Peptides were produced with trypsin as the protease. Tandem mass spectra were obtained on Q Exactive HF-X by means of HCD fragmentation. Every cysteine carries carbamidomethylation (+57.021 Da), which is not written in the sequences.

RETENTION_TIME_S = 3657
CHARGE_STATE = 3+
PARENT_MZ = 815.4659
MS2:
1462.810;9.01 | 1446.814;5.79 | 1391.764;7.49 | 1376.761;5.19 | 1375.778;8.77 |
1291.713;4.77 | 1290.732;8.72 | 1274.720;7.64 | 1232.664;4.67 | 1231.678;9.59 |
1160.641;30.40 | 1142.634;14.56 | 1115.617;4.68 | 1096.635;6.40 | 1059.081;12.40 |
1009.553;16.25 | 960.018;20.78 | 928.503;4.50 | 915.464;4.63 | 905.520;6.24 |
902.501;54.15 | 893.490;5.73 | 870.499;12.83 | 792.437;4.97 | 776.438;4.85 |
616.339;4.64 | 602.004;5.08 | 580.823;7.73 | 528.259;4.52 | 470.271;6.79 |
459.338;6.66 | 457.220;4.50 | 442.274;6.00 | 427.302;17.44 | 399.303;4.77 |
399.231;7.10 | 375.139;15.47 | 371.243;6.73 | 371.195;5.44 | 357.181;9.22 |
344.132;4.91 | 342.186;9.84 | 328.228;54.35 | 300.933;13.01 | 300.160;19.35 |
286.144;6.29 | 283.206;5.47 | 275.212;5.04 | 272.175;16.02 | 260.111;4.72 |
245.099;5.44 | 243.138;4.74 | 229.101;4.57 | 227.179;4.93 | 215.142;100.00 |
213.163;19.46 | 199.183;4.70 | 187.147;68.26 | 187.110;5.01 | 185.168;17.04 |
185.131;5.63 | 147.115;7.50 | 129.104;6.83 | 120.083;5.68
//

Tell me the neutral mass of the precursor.
2443.376 Da [(m/z − 1.00728) × 3].

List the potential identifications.
1) TLIVVDPMLATGGSAILAM(+15.99)DALKK (0.95)

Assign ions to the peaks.
b2 (215.14), a2 (187.15), b3 (328.23), y18(2+) (902.50), y19(2+) (960.02), int IV (213.16), int DAL (300.16), b4 (427.30), int IV-CO (185.17), y20(2+) (1009.55), y18-CH4SO(2+) (870.50), y21(2+) (1059.08), y15 (1462.81), y13 (1290.73), y1 (147.12), y14 (1391.76), y1-H2O (129.10), y4 (459.34), y8 (905.52), y18-H2O(2+) (893.49), int LA (185.13), y2 (275.21), y7 (792.44), int LI (227.18), int DPM (344.13), a4 (399.30), int LI-CO (199.18), y22(2+) (1115.62), int DPML (457.22)

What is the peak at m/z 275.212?
The signal at m/z 275.212 corresponds to y2, namely the last 2 residues (KK), charge 1+.

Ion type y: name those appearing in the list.
y1, y2, y4, y7, y8, y13, y14, y15, y18, y19, y20, y21 and y22.